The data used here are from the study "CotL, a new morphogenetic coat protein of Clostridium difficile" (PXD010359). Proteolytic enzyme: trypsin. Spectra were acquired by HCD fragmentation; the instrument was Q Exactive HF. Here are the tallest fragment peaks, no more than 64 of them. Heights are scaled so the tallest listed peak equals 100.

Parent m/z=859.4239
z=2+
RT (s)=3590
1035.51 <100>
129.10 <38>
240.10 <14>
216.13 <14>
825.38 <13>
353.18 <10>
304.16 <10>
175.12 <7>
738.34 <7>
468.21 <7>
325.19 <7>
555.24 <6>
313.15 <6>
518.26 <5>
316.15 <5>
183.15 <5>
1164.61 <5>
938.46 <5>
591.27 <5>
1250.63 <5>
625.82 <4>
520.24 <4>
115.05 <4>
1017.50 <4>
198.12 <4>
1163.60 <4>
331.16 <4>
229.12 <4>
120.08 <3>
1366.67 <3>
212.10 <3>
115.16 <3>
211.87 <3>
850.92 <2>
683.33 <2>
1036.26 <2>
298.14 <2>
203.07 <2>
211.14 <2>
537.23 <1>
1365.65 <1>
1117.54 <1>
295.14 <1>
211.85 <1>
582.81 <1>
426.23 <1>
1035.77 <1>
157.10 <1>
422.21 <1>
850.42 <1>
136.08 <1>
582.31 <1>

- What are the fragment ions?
  120.08 → immonium F
175.12 → y1
183.15 → internal PL-CO
198.12 → internal SK-H2O
203.07 → internal DS
211.14 → internal PL
212.10 → a2
216.13 → internal SK
229.12 → internal ID
240.10 → b2
298.14 → internal IDS-H2O
304.16 → y2
313.15 → internal DSK-H2O
316.15 → internal IDS
325.19 → a3
331.16 → internal DSK
353.18 → b3
468.21 → b4
518.26 → y9++
520.24 → y4
537.23 → b5-H2O
555.24 → b5
582.31 → y10++
591.27 → y5
625.82 → y11++
683.33 → b6
738.34 → y6
825.38 → y7
850.42 → prec-H2O++
850.92 → prec-NH3++
938.46 → y8
1017.50 → y9-H2O
1035.51 → y9
1163.60 → y10
1250.63 → y11

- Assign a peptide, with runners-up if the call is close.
  [-17.0265]-QQIDSKPLSFASEER
Est. probability: 99%

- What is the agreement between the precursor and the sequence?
  Expected m/z 859.4232; deviation +0.8 ppm.

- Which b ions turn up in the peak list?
  b2, b3, b4, b5 and b6.

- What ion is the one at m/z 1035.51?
  mz=1035.51; ion=y9; description=the last 9 residues (PLSFASEER), charge 1+

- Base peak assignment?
  The peak at m/z 1035.51 comes from y9, that is, the last 9 residues (PLSFASEER), charge 1+.